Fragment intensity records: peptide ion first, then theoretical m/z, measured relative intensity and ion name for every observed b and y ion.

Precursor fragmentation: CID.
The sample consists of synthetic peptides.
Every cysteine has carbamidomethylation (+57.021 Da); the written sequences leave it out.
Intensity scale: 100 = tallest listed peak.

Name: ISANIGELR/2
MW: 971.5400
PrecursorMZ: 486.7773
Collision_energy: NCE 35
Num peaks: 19
175.119 5 y1+
201.123 16 b2+
272.160 6 b3+
288.203 16 y2+
294.179 2 y5++
351.201 1 y6++
386.203 26 b4+
386.719 11 y7++
417.246 8 y3+
430.235 11 y8++
474.267 100 y4+
499.287 21 b5+
556.309 3 b6+
587.351 21 y5+
685.352 5 b7+
701.394 25 y6+
772.431 55 y7+
798.436 2 b8+
859.463 27 y8+

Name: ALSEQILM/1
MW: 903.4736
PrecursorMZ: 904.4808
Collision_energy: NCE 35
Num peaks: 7
401.203 2 b4+
504.285 3 y4+
529.262 14 b5+
633.328 4 y5+
642.346 88 b6+
720.360 8 y6+
755.430 100 b7+

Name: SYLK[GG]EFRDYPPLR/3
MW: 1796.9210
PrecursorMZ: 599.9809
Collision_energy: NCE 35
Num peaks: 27
175.119 2 y1+
241.658 8 y4++
251.103 22 b2+
303.666 1 b4++
364.187 8 b3+
368.187 2 b5++
385.256 10 y3+
441.721 2 b6++
458.754 15 y7++
482.309 87 y4+
519.772 19 b7++
532.288 70 y8++
577.285 17 b8++
606.325 3 b4+
645.372 48 y5+
658.817 48 b9++
707.344 11 b10++
717.878 92 y10++
735.367 13 b5+
755.870 4 b11++
760.399 19 y6+
774.420 100 y11++
812.412 3 b12++
855.952 4 y12++
882.436 6 b6+
1153.564 1 b8+
1316.627 3 b9+

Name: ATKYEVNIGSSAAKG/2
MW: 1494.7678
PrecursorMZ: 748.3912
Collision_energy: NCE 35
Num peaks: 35
275.171 4 y3+
301.187 6 b3+
346.208 4 y4+
402.714 3 y9++
403.706 1 b7++
433.241 7 y5+
452.248 2 y10++
464.250 28 b4+
488.759 4 b9++
516.770 3 y11++
520.273 21 y6+
532.275 4 b10++
575.791 14 b11++
577.294 76 y7+
593.293 25 b5+
598.301 6 y12++
611.309 4 b12++
646.828 3 b13++
662.349 64 y13++
690.378 52 y8+
692.361 41 b6+
710.875 39 b14++
712.873 32 y14++
804.421 68 y9+
806.404 14 b7+
903.489 58 y10+
919.488 39 b8+
976.510 8 b9+
1032.532 82 y11+
1063.542 10 b10+
1150.574 4 b11+
1195.595 100 y12+
1221.611 11 b12+
1292.648 29 b13+
1323.690 5 y13+